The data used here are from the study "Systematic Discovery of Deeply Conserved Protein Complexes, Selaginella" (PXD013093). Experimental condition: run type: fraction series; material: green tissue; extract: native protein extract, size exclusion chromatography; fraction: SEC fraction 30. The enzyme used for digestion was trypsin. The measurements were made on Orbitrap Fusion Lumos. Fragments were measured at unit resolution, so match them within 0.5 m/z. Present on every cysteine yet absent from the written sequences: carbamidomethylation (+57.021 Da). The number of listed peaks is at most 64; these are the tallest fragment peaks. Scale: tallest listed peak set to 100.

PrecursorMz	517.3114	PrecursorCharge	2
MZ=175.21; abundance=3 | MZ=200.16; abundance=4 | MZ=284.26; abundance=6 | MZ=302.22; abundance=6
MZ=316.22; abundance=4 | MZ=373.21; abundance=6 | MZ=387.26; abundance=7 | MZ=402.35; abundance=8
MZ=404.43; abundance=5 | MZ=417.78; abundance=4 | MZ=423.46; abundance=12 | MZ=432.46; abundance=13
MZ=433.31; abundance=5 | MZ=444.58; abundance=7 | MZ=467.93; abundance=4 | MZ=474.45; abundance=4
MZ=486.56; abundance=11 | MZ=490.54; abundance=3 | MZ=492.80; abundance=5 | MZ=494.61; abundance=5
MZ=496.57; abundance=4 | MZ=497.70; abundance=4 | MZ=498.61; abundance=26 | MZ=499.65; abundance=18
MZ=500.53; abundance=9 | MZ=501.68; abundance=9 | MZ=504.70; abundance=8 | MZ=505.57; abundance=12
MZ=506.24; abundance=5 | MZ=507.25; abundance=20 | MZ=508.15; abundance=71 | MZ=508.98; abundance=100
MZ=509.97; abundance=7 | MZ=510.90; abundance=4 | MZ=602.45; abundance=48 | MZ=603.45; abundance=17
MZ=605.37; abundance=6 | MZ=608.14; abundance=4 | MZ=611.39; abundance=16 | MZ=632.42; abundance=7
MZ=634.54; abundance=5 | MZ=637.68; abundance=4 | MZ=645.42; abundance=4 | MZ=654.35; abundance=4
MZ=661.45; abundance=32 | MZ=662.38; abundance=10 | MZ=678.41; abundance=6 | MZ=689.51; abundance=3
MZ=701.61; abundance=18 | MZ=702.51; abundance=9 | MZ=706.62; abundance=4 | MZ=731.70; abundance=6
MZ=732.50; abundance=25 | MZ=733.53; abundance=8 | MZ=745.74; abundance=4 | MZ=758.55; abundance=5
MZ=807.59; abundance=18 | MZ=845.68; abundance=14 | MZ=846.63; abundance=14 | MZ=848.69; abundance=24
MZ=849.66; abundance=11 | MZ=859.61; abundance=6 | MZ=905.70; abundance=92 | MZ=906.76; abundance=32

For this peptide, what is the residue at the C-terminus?
R (arginine).

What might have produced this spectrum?
1. KGFVSLVQR (prob. 99%)

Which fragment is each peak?
175.21: y1 | 316.22: b3-NH3 | 402.35: y3 | 404.43: a4 | 432.46: b4 | 433.31: b4+i | 508.15: prec-H2O²⁺ | 602.45: y5 | 603.45: y5+i | 701.61: y6 | 702.51: y6+i | 731.70: b7 | 848.69: y7 | 849.66: y7+i | 859.61: b8 | 905.70: y8 | 906.76: y8+i